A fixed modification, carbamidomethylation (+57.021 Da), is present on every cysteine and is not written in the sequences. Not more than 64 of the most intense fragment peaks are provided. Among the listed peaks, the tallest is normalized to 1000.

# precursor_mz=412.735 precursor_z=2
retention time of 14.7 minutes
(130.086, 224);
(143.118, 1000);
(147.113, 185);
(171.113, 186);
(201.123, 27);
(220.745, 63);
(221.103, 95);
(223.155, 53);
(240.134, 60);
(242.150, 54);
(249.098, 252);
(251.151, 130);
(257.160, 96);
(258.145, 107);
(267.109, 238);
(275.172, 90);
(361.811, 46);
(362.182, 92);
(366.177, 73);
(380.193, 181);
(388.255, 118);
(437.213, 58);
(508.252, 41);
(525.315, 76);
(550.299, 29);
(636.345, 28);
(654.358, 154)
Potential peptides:
* HELGLQK, probability 95%
Intensity explained: 77%
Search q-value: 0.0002
Protein match: ADP-ribosylation factor-like protein 3 (ARL3, A0A9L0RMK7)
Position in protein: 225-231
Measured neutral mass: 823.455 Da
Order not fixed by the main ion series: H1-E2
Labelled peaks:
ion	m/z
y_1-NH3	130.086
int(LG-CO)	143.118
y_1	147.113
int(LG)	171.113
int(LQ)	242.150
b_2-H2O	249.098
y_2-H2O	257.160
y_2-NH3	258.145
b_2	267.109
y_2	275.172
b_3-H2O	362.182
b_3	380.193
y_3	388.255
b_4	437.213
b_5	550.299

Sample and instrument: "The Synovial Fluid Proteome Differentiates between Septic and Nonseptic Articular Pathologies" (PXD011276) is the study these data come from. Sample origin: Equus caballus. Sample details: material: synovial fluid; health: osteochondrosis; extract: ProteoMiner low-abundance protein enrichment, on-bead tryptic digest. Proteolytic enzyme: trypsin. Spectra from Q Exactive.